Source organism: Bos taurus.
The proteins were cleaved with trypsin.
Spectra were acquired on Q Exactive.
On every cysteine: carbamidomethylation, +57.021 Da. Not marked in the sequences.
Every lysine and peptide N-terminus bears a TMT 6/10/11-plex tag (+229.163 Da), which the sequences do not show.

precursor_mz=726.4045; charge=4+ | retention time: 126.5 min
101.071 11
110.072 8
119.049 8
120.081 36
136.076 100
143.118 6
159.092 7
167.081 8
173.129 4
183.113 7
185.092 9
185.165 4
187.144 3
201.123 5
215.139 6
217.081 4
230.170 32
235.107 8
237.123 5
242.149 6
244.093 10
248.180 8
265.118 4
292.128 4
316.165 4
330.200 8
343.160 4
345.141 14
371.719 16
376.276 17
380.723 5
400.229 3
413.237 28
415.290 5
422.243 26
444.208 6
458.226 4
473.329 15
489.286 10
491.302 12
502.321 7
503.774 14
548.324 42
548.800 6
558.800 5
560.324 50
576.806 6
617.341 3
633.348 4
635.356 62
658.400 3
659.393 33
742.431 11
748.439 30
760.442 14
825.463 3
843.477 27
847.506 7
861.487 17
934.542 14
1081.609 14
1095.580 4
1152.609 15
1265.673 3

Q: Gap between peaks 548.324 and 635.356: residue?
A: A residue mass of 87.032, that of serine (S), matches the observed gap of 87.032.

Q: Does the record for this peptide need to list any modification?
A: No, none to report.

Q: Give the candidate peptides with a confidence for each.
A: STAAVTTYAGIITDQVFSVLSGKD
Reliability: highly likely

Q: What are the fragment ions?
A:
immonium Q: 101.071
immonium F: 120.081
immonium Y: 136.076
VT-CO internal: 173.129
VT-H2O internal: 183.113
IT-CO internal: 187.144
VT internal: 201.123
IT internal: 215.139
TD internal: 217.081
intact tag: 230.170
YA internal: 235.107
TY-CO internal: 237.123
AAV internal: 242.149
DQ internal: 244.093
TY internal: 265.118
YAG internal: 292.128
DQV internal: 343.160
TDQ internal: 345.141
TDQV internal: 444.208
ITDQ internal: 458.226
b3: 489.286
y2: 491.302
SGK internal: 502.321
y3: 548.324
b4: 560.324
y4-H2O: 617.341
y4: 635.356
b5: 659.393
b6-H2O: 742.431
y5: 748.439
b6: 760.442
b7-H2O: 843.477
y6: 847.506
b7: 861.487
y7: 934.542
y8: 1081.609
b9: 1095.580
b10: 1152.609

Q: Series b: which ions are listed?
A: b3, b4, b5, b6, b7, b9 and b10.

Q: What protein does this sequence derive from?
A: Apolipoprotein C-II (APOC2, P19034), residues 78 to 101.

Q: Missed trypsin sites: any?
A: 1 missed, following K23.

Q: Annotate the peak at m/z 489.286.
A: m/z 489.286 is due to b3, that is, the first 3 residues (STA), charge 1+.